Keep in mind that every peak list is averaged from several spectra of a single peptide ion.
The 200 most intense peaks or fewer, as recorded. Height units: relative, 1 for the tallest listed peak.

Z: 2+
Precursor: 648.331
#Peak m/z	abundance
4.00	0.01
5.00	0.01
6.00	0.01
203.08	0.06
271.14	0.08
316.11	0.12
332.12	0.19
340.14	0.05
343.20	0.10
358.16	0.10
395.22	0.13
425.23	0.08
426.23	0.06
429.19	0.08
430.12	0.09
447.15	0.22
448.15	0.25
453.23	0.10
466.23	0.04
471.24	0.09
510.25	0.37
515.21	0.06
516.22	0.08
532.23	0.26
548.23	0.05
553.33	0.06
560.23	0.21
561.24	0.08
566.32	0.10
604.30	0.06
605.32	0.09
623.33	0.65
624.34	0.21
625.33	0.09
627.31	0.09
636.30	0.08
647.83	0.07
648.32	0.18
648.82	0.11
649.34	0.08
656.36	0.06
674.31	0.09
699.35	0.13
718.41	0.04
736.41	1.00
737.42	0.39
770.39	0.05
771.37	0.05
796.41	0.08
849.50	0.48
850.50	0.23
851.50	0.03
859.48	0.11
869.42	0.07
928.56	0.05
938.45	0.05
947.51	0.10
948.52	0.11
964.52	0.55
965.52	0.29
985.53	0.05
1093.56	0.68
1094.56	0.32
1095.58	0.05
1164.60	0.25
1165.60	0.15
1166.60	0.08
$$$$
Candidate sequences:
1. MAEDIILDFTK | secure, 99%
Chemical formula: C58H94N12O19S
Bond coverage: 8 of 10
Order not shown by the fragments: F9-K11
Annotated peaks: {"395.22": "y3", "510.25": "y4", "623.33": "y5", "736.41": "y6", "849.50": "y7", "964.52": "y8", "1093.56": "y9", "1164.60": "y10", "203.08": "b2", "332.12": "b3", "447.15": "b4", "560.23": "b5", "605.32": "y5-H2O", "718.41": "y6-H2O", "532.23": "a5", "648.32": "precursor^2", "316.11": "int. AED", "340.14": "int. EDI-H2O", "358.16": "int. EDI", "429.19": "int. AEDI", "471.24": "int. EDII", "624.34": "y5 M+1", "625.33": "y5 M+2", "648.82": "precursor^2 M+1", "737.42": "y6 M+1", "850.50": "y7 M+1", "851.50": "y7 M+2", "965.52": "y8 M+1", "1094.56": "y9 M+1", "1095.58": "y9 M+2", "1165.60": "y10 M+1", "1166.60": "y10 M+2"}

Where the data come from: Sample species: Zea mays. Peptide fragmentation: CID.